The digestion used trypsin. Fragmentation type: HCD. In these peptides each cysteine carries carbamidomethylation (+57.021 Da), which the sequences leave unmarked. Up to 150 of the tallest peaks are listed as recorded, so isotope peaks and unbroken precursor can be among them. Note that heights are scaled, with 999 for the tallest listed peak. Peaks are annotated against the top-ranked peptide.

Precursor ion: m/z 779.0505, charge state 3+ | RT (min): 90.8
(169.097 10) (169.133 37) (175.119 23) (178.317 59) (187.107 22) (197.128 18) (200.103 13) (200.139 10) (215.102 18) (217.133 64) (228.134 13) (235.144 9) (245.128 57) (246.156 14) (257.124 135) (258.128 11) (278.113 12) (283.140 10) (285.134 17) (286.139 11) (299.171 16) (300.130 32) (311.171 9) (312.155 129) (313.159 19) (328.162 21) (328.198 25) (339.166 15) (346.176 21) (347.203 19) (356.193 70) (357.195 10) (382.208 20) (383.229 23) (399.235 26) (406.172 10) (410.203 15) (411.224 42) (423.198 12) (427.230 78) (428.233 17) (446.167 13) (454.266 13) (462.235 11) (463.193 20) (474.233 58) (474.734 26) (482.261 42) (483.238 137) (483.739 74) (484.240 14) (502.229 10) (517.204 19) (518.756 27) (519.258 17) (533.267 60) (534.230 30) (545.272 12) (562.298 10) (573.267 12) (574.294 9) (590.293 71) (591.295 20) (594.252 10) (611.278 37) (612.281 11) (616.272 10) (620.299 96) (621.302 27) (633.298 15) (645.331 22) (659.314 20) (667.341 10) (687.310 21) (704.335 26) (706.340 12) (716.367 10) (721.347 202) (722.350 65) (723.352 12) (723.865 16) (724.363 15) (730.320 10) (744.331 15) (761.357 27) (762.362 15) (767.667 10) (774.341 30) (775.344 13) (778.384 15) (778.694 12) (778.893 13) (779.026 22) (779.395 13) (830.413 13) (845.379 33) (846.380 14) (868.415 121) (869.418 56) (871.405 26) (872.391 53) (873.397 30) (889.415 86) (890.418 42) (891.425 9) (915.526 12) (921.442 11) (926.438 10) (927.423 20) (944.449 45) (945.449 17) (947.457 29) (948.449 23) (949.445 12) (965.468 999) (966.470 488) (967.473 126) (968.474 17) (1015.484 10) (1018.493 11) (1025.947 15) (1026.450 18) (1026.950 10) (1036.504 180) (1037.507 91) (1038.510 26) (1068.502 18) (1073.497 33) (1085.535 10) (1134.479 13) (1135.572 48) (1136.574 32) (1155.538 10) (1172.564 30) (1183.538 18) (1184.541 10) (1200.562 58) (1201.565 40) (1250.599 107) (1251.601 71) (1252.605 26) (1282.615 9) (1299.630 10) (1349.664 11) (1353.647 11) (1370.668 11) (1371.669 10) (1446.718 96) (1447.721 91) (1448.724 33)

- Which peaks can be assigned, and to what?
  - 169.097: internal-AP
- 169.133: internal-PV-CO
- 175.119: y1
- 187.107: internal-VD-CO
- 197.128: internal-PV
- 200.103: internal-AQ
- 200.139: internal-QV-CO
- 215.102: internal-VD
- 217.133: internal-PF-CO
- 228.134: internal-QV
- 245.128: internal-PF
- 246.156: y2
- 257.124: b3
- 258.128: b3 M+1
- 278.113: internal-YN
- 283.140: internal-GQP
- 286.139: internal-DVA
- 299.171: internal-AQV
- 300.130: internal-NGQ
- 312.155: internal-PVD
- 313.159: internal-PVD M+1
- 328.198: a4
- 339.166: b4-NH3
- 346.176: internal-PFT
- 347.203: y3
- 356.193: b4
- 357.195: b4 M+1
- 382.208: internal-GQPV
- 399.235: a5
- 406.172: internal-AYNG
- 410.203: b5-NH3
- 411.224: internal-PVDV
- 427.230: b5
- 428.233: b5 M+1
- 462.235: internal-QVAY
- 463.193: internal-YNGQ
- 474.233: y9-H2O^2+
- 474.734: y9-H2O^2+ M+1
- 482.261: internal-PVDVA
- 483.238: y9^2+
- 483.739: y9^2+ M+1
- 484.240: y9^2+ M+2
- 518.756: y10^2+
- 519.258: y10^2+ M+1
- 533.267: y5
- 562.298: a6
- 573.267: b6-NH3
- 590.293: b6
- 591.295: b6 M+1
- 620.299: y6
- 621.302: y6 M+1
- 687.310: b7-NH3
- 704.335: b7
- 721.347: y7
- 722.350: y7 M+1
- 723.352: y7 M+2
- 723.865: y14^2+
- 724.363: y14^2+ M+1
- 744.331: b8-NH3
- 761.357: b8
- 762.362: b8 M+1
- 868.415: y8
- 869.418: y8 M+1
- 871.405: b9-H2O
- 872.391: b9-NH3
- 873.397: b9-NH3 M+1
- 889.415: b9
- 890.418: b9 M+1
- 891.425: b9 M+2
- 947.457: y9-H2O
- 965.468: y9
- 966.470: y9 M+1
- 967.473: y9 M+2
- 968.474: y9 M+3
- 1018.493: y10-H2O
- 1036.504: y10
- 1037.507: y10 M+1
- 1038.510: y10 M+2
- 1068.502: b11-NH3
- 1085.535: b11
- 1135.572: y11
- 1136.574: y11 M+1
- 1172.564: a12
- 1183.538: b12-NH3
- 1184.541: b12-NH3 M+1
- 1200.562: b12
- 1201.565: b12 M+1
- 1250.599: y12
- 1251.601: y12 M+1
- 1252.605: y12 M+2
- 1282.615: b13-NH3
- 1299.630: b13
- 1349.664: y13
- 1353.647: b14-NH3
- 1370.668: b14
- 1371.669: b14 M+1
- 1446.718: y14
- 1447.721: y14 M+1
- 1448.724: y14 M+2

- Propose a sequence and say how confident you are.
  #1 GAQVAYNGQPVDVAPFTSGETAR | 99%

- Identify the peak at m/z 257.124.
  m/z 257.124 is assigned as b3, that is, the first 3 residues (GAQ), charge 1+.

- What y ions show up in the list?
  y1, y2, y3, y5, y6, y7, y8, y9, y10, y11, y12, y13 and y14.

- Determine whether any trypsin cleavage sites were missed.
  None were missed.

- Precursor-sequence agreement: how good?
  The calculated m/z is 779.0486, so the error is +2.4 ppm.